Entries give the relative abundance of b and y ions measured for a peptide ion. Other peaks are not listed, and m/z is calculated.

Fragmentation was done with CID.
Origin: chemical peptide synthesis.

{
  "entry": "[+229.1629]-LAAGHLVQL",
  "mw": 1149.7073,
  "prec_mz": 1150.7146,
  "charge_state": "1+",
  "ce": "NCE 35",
  "mz": [343.254, 414.291, 485.328, 542.350, 609.372, 666.393, 679.409, 737.430, 792.493, 808.468, 891.561, 1019.620],
  "intensity": [2, 7, 10, 12, 2, 3, 50, 6, 85, 10, 100, 72],
  "annotation": ["b_1", "b_2", "b_3", "b_4", "y_5", "y_6", "b_5", "y_7", "b_6", "y_8", "b_7", "b_8"]
}

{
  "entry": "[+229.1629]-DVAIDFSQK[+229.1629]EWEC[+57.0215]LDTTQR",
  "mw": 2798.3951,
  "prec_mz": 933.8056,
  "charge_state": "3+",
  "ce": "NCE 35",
  "mz": [345.197, 404.225, 444.266, 505.273, 515.303, 620.300, 628.387, 731.919, 733.384, 743.414, 796.440, 847.922, 889.480, 890.482, 893.415, 911.951, 954.001, 955.467, 977.514, 1022.457, 1029.002, 1034.016, 1086.515, 1090.559, 1105.573, 1143.057, 1148.072, 1178.576, 1198.596, 1208.536, 1228.110, 1249.120, 1313.149, 1337.579, 1591.873, 1694.837],
  "intensity": [12, 1, 10, 45, 13, 5, 8, 11, 4, 63, 23, 10, 21, 8, 16, 14, 16, 5, 2, 8, 100, 9, 15, 6, 3, 9, 60, 21, 2, 14, 13, 4, 14, 8, 1, 1],
  "annotation": ["b_1", "y_3", "b_2", "y_4", "b_3", "y_5", "b_4", "b_9 2+", "y_6", "b_5", "b_10 2+", "y_11 2+", "b_11 2+", "b_6", "y_7", "y_12 2+", "b_12 2+", "y_13 2+", "b_7", "y_8", "y_14 2+", "b_13 2+", "y_15 2+", "b_14 2+", "b_8", "y_16 2+", "b_15 2+", "y_17 2+", "b_16 2+", "y_9", "y_18 2+", "b_17 2+", "b_18 2+", "y_10", "b_10", "y_11"]
}

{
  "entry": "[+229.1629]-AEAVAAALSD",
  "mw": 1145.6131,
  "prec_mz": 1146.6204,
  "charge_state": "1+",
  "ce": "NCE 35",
  "mz": [430.250, 501.287, 600.355, 671.393, 742.430, 813.467, 926.551, 1013.583],
  "intensity": [15, 31, 51, 62, 86, 100, 76, 40],
  "annotation": ["b_2", "b_3", "b_4", "b_5", "b_6", "b_7", "b_8", "b_9"]
}

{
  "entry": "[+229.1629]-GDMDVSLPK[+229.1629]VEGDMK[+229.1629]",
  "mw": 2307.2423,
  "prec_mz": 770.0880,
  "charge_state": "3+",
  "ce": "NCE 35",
  "mz": [287.192, 376.276, 402.219, 507.316, 533.259, 622.343, 632.870, 648.286, 679.365, 681.397, 701.394, 737.939, 747.354, 750.928, 781.455, 808.407, 815.450, 830.989, 834.386, 843.960, 888.503, 901.474, 907.476, 947.471, 954.023, 966.994, 1011.536, 1044.523, 1264.734, 1361.786, 1401.781],
  "intensity": [2, 14, 20, 61, 5, 4, 2, 60, 22, 81, 27, 29, 14, 18, 8, 14, 32, 74, 18, 5, 10, 100, 13, 20, 31, 9, 3, 2, 1, 9, 2],
  "annotation": ["b_1", "y_1", "b_2", "y_2", "b_3", "y_3", "y_7 2+", "b_4", "y_4", "y_8 2+", "b_9 2+", "y_9 2+", "b_5", "b_10 2+", "y_10 2+", "y_5", "b_11 2+", "y_11 2+", "b_6", "b_12 2+", "y_12 2+", "b_13 2+", "y_6", "b_7", "y_13 2+", "b_14 2+", "y_14 2+", "b_8", "y_7", "y_8", "b_9"]
}

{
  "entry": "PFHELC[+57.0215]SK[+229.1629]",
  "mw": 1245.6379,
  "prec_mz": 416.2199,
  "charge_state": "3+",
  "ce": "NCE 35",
  "mz": [232.158, 256.119, 312.173, 368.715, 376.276, 382.187, 392.676, 433.236, 436.192, 463.308, 501.766, 511.230, 575.300, 623.338, 624.314, 784.345],
  "intensity": [6, 5, 68, 8, 36, 15, 31, 1, 4, 100, 5, 20, 15, 27, 33, 3],
  "annotation": ["y_2 2+", "b_4 2+", "y_3 2+", "y_4 2+", "y_1", "b_3", "b_6 2+", "y_5 2+", "b_7 2+", "y_2", "y_6 2+", "b_4", "y_7 2+", "y_3", "b_5", "b_6"]
}

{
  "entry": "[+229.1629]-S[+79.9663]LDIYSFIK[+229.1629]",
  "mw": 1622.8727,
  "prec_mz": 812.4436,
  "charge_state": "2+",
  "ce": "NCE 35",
  "mz": [376.276, 397.169, 489.360, 510.253, 625.280, 636.428, 723.460, 738.364, 886.524, 901.427, 988.459, 999.608, 1114.635, 1135.527, 1227.719, 1248.611],
  "intensity": [42, 10, 20, 1, 42, 19, 46, 29, 63, 20, 1, 100, 25, 3, 30, 17],
  "annotation": ["y_1", "b_1", "y_2", "b_2", "b_3", "y_3", "y_4", "b_4", "y_5", "b_5", "b_6", "y_6", "y_7", "b_7", "y_8", "b_8"]
}

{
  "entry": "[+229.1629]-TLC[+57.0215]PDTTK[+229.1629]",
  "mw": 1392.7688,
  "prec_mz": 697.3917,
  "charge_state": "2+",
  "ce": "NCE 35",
  "mz": [331.218, 376.276, 444.302, 477.323, 578.371, 604.333, 790.451, 816.412, 917.460, 950.481, 1018.508, 1063.566],
  "intensity": [52, 40, 52, 31, 32, 13, 16, 18, 13, 100, 21, 63],
  "annotation": ["b_1", "y_1", "b_2", "y_2", "y_3", "b_3", "y_5", "b_5", "b_6", "y_6", "b_7", "y_7"]
}

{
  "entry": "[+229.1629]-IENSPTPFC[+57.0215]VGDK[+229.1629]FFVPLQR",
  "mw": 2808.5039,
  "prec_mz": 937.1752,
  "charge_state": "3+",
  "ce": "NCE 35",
  "mz": [343.254, 416.262, 453.763, 472.297, 513.314, 586.340, 612.383, 632.392, 673.372, 689.906, 718.417, 759.451, 767.951, 770.425, 847.966, 871.472, 906.520, 921.500, 952.503, 968.525, 970.027, 1020.551, 1026.037, 1069.077, 1099.571, 1112.593, 1115.593, 1149.106, 1169.614, 1197.632, 1234.136, 1254.174, 1263.777, 1275.624, 1318.203, 1374.693, 1378.804, 1431.714, 1435.826, 1534.894, 1546.741, 1694.925, 1939.046],
  "intensity": [21, 5, 7, 33, 88, 33, 21, 10, 40, 17, 26, 31, 21, 12, 19, 69, 74, 31, 5, 10, 38, 17, 48, 50, 64, 52, 17, 100, 57, 7, 31, 19, 24, 14, 62, 12, 5, 7, 21, 5, 76, 5, 10],
  "annotation": ["b_1", "y_3", "y_7 2+", "b_2", "y_4", "b_3", "y_5", "y_8 2+", "b_4", "y_9 2+", "y_10 2+", "y_6", "y_11 2+", "b_5", "y_12 2+", "b_6", "y_7", "y_13 2+", "b_13 2+", "b_7", "y_14 2+", "y_15 2+", "b_14 2+", "y_16 2+", "b_15 2+", "y_17 2+", "b_8", "b_16 2+", "y_18 2+", "b_17 2+", "y_19 2+", "b_18 2+", "y_8", "b_9", "b_19 2+", "b_10", "y_9", "b_11", "y_10", "y_11", "b_12", "y_12", "y_14"]
}

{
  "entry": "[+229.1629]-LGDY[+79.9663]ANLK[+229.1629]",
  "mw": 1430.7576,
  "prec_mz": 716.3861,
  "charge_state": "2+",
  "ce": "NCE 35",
  "mz": [343.254, 376.276, 400.276, 489.360, 515.303, 516.752, 545.263, 603.403, 674.440, 758.332, 829.369, 917.469, 943.412, 1032.496, 1056.496, 1089.518],
  "intensity": [25, 31, 8, 21, 100, 29, 2, 9, 8, 4, 4, 68, 18, 9, 19, 46],
  "annotation": ["b_1", "y_1", "b_2", "y_2", "b_3", "y_6 2+", "y_7 2+", "y_3", "y_4", "b_4", "b_5", "y_5", "b_6", "y_6", "b_7", "y_7"]
}